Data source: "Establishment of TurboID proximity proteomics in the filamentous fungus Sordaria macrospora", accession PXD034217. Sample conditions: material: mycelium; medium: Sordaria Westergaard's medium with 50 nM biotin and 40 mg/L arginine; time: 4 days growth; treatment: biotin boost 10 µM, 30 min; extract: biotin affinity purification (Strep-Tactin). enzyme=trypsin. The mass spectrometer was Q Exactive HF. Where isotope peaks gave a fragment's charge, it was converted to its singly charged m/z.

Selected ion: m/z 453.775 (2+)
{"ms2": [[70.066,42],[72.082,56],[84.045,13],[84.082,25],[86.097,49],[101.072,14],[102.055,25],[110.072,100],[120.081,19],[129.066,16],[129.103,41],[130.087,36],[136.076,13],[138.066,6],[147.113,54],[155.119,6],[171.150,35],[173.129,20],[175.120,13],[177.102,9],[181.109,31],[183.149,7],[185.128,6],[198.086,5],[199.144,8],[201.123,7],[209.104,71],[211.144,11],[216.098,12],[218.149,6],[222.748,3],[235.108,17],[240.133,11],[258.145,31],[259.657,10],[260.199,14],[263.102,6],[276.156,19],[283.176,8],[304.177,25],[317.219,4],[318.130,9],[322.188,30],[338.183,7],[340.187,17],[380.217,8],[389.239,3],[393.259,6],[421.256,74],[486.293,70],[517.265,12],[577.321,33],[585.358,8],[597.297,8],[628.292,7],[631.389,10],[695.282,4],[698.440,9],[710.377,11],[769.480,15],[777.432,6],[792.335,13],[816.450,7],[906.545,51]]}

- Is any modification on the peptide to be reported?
  No.

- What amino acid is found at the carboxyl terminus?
  K (lysine).

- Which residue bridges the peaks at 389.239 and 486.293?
  The gap amounts to 97.054; the matching residue is proline (P) at residue mass 97.053.

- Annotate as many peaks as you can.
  {"y1": 147.113, "y2": 276.156, "y3": 389.239, "y4": 486.293, "y5": 585.358, "y6": 698.440, "y7": 769.480, "b2": 209.104, "b3": 322.188, "b4": 421.256, "b5^2": 259.657, "b6": 631.389, "y1-18": 129.103, "y1-17": 130.087, "y2-18": 258.145, "b3-18": 304.177, "a2": 181.109, "a4": 393.259, "precursor": 906.545, "int. PL-28": 183.149, "int. AI": 185.128, "int. PL": 211.144, "int. PLE": 340.187, "imm(P)": 70.066, "imm(V)": 72.082, "imm(E-18)": 84.045, "imm(K-17)": 84.082, "imm(L/I)": 86.097, "imm(E)": 102.055, "imm(H)": 110.072}

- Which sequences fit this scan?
    HAIVPLEK | 99%